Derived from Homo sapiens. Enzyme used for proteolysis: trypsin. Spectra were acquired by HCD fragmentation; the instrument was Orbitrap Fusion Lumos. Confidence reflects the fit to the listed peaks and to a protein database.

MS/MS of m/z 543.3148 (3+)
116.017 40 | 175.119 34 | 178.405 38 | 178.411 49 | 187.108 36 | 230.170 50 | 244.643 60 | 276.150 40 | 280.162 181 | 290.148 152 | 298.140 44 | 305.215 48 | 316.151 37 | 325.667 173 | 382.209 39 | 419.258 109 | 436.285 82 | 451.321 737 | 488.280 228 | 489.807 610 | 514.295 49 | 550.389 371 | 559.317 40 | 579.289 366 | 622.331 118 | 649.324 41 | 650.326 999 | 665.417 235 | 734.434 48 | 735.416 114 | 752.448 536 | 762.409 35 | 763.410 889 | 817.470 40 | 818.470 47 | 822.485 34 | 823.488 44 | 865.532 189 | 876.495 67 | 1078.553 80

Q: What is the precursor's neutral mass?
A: 1626.923 Da, found by subtracting 1.00728 from the m/z and multiplying the difference by 3.

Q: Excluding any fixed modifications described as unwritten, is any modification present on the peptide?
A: Yes - a TMTpro tag on the N-terminus, carbamidomethylation on C2 and a TMTpro tag on K9.

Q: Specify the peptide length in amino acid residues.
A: Residues: 9.

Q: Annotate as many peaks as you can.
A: 451.32 = y1+, 550.39 = y2+, 665.42 = y3+, 752.45 = y4+, 865.53 = y5+, 489.81 = y6++, 419.26 = b1+, 579.29 = b2+, 650.33 = b3+, 763.41 = b4+, 876.50 = b5+, 1078.55 = b7+, 734.43 = y4-H2O+, 735.42 = y4-NH3+, 622.33 = a3+, 298.14 = internal ISD-H2O, 316.15 = internal ISD, 305.22 = whole tag

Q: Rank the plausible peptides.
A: (tmtpro)-NC(cam)AIISDVK(tmtpro)
Estimated probability: 0.99

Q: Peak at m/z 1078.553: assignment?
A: m/z 1078.553, ion b7+, the first 7 residues (NCAIISD), charge 1+.

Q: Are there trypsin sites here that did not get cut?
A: The peptide contains none.